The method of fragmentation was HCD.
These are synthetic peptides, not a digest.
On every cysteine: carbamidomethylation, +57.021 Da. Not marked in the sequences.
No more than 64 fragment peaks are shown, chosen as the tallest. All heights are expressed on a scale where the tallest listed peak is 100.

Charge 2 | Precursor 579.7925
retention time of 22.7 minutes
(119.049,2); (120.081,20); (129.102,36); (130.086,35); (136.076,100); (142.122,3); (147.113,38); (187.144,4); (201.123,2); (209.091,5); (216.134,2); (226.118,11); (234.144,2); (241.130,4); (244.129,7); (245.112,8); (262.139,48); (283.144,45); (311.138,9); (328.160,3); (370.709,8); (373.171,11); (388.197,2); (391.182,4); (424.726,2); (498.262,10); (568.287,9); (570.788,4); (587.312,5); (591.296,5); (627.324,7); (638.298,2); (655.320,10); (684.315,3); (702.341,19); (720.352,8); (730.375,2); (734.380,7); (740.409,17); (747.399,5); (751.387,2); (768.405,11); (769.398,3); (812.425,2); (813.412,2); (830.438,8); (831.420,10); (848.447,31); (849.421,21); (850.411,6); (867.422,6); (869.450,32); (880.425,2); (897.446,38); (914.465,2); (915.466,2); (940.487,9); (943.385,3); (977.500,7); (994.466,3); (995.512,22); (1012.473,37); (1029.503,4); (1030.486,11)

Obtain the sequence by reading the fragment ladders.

Since the precursor at m/z 579.7925 has charge 2+, its neutral mass is 1157.570 Da.

y ions: C-terminus first, starting mass water plus a proton (19.018):
y1 147.113: +128.095 = K
y2 262.139: +115.026 = D
y3 391.182: +129.043 = E
y5 591.296: +200.114 = a gap that fits L/I + S, or T + V (order open)
y6 747.399: +156.103 = R
y7 848.447: +101.048 = T
y8 995.512: +147.065 = F
MH+ - last y ion: 163.07 = Y

b series from the N-terminal end, starting value H+ (1.007):
b2 311.138: +310.131 = a gap that fits F + Y (order open)
b4 568.287: +257.149 = a gap that fits E + K, or R + T (order open)
b5 655.320: +87.033 = S
b6 768.405: +113.085 = L/I
b7 897.446: +129.041 = E
b8 1012.473: +115.027 = D
From: last b ion; to: whole peptide (MH+ - H2O); difference: 128.09 = K

This spectrum was matched to YFTRSLEDK, which has a computed mass of 1157.572 Da. These steps cannot tell L from I.

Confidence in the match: confident
Peak annotations:
ion	m/z
immonium Y	136.076
y2	262.139
a2	283.144
b7	897.446
y1	147.113
b8	1012.473
y1-H2O	129.102
y1-NH3	130.086
a7	869.450
y7	848.447
y8	995.512
immonium F	120.081
a6	740.409
b6	768.405
y3-H2O	373.171
b5	655.320
y8^2	498.262
y7-NH3	831.420
b4	568.287
b2	311.138
y7-H2O	830.438
y2-NH3	245.112
y2-H2O	244.129
y8-H2O	977.500
a5	627.324
y5	591.296
y6	747.399
prec-H2O^2	570.788
y3	391.182
b5^2	328.160
b8-H2O	994.466
b5-NH3	638.298
b7-NH3	880.425
internal SL	201.123
y6-NH3	730.375
y7^2	424.726